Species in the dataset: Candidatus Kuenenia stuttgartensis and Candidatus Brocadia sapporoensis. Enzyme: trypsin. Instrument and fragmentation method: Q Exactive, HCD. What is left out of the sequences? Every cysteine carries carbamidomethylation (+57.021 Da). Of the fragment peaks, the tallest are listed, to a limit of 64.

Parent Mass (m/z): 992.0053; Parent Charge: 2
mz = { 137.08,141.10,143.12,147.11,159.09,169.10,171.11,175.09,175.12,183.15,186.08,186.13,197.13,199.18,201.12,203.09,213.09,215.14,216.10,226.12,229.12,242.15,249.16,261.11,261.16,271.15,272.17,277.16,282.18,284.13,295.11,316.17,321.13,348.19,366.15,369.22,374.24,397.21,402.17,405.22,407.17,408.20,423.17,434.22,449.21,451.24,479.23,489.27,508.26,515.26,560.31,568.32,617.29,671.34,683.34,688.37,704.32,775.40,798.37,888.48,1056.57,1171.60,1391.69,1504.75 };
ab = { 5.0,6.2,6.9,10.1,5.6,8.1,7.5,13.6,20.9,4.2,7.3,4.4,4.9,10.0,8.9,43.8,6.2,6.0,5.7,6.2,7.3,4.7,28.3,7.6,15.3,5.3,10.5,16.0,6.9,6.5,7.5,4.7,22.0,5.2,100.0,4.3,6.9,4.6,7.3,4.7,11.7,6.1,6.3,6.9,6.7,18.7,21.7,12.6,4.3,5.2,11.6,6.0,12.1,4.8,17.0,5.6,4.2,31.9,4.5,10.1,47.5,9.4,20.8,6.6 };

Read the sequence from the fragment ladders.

In neutral form, the 2+ precursor at m/z 992.0053 has a mass of 1981.996 Da.

y-ion ladder, read starting at the C-terminus, from H2O plus a proton (19.018):
y1 147.11: +128.09 = K
y2 261.16: +114.05 = N
y3 374.24: +113.08 = L/I
y4 489.27: +115.03 = D
y5 560.31: +71.04 = A
y6 688.37: +128.06 = Q
y7 775.40: +87.03 = S
y8 888.48: +113.08 = L/I
y10 1056.57: +168.09 = maybe A + P; order not shown
y11 1171.60: +115.03 = D
y13 1391.69: +220.09 = maybe G + Y; order not shown
Step from the final y ion to the whole peptide (MH+): 591.31 = a gap, left open

From the N-terminus, the b series, with one proton (1.007) as its origin:
b2 203.09: +202.08 = maybe A + M, or T + T; order not shown
b3 366.15: +163.06 = Y
b4 479.23: +113.08 = L/I

The complement of y 1391.69 lies 113.09 from b 479.23: L/I

So far the sequence reads {202.08}YLL{220.09}D{168.09}LSQADLNK, with masses in place of the unread parts. Each L may be isoleucine.

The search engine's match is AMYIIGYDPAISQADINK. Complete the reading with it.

AM weighs 202.078, for the gap of 202.08.
GY weighs 220.085, for the gap of 220.09.
PA weighs 168.090, for the gap of 168.09.
Whole peptide: calculated 1981.982 Da, measured 1981.996.

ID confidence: firm, 99%
Annotation: 147.11 = y_1; 261.16 = y_2; 374.24 = y_3; 489.27 = y_4; 560.31 = y_5; 688.37 = y_6; 775.40 = y_7; 888.48 = y_8; 1056.57 = y_10; 1171.60 = y_11; 1391.69 = y_13; 203.09 = b_2; 366.15 = b_3; 479.23 = b_4; 671.34 = y_6-NH3; 175.09 = a_2; 451.24 = a_4; 141.10 = int(PA-CO); 143.12 = int(IG-CO); 169.10 = int(PA); 171.11 = int(IG); 201.12 = int(IS); 213.09 = int(DP); 216.10 = int(SQ); 229.12 = int(DI); 249.16 = int(YI-CO); 277.16 = int(YI); 282.18 = int(PAI); 284.13 = int(DPA); 295.11 = int(MY); 369.22 = int(PAIS); 397.21 = int(DPAI); 402.17 = int(SQAD); 408.20 = int(MYI); 449.21 = int(IGYD); 568.32 = int(PAISQA)